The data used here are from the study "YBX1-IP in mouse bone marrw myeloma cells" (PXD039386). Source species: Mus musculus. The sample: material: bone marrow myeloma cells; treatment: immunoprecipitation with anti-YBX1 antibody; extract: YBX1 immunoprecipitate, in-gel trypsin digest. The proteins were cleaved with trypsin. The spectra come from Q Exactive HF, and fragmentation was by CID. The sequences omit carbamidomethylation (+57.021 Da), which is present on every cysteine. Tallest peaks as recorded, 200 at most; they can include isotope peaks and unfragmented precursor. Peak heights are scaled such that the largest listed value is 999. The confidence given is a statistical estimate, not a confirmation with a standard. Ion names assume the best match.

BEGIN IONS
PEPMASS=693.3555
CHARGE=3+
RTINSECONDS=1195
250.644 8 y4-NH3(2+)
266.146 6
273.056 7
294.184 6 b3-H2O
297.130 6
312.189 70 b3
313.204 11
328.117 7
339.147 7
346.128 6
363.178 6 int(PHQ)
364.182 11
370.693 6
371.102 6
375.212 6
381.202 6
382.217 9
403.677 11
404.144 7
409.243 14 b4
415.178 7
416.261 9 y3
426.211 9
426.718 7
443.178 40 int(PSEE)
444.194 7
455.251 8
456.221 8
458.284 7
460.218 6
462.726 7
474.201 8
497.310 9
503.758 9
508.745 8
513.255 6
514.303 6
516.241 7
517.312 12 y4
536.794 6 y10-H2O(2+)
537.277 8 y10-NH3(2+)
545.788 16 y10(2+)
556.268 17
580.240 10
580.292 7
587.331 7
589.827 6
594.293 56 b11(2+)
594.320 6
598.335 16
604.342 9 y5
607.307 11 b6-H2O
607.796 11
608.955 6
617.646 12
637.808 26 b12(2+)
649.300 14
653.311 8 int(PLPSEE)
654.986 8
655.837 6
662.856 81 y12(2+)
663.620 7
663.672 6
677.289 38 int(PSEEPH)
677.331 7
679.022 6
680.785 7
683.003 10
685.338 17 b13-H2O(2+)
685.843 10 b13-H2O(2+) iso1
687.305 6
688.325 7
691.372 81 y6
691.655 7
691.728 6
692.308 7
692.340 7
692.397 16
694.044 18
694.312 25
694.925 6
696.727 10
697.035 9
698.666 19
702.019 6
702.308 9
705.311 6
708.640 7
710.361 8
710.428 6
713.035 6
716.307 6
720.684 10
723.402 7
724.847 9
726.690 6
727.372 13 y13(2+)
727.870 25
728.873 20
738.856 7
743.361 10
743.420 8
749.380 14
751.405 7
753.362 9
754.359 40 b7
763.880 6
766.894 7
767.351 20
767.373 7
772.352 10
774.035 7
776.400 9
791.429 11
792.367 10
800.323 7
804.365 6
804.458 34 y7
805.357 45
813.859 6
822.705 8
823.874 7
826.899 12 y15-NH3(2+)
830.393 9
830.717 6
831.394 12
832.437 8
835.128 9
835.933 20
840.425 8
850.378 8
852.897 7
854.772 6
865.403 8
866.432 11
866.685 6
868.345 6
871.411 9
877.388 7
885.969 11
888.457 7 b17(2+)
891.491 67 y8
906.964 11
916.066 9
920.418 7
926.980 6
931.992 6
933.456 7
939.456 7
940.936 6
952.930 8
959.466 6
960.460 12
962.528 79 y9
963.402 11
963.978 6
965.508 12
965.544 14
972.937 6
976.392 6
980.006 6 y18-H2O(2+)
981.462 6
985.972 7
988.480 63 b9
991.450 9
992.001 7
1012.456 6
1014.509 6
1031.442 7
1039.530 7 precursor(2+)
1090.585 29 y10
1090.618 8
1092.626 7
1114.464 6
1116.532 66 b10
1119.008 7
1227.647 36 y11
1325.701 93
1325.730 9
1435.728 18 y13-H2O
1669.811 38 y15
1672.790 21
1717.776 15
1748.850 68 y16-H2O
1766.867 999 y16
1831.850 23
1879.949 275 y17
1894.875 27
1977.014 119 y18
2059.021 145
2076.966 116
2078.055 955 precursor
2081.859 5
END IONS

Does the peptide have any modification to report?
Negative.

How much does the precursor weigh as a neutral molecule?
2077.045 Da, where the mass equals 3 times (m/z − 1.00728).

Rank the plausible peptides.
TPLPSEEPHQASLSSTLQR (prob. 0.99)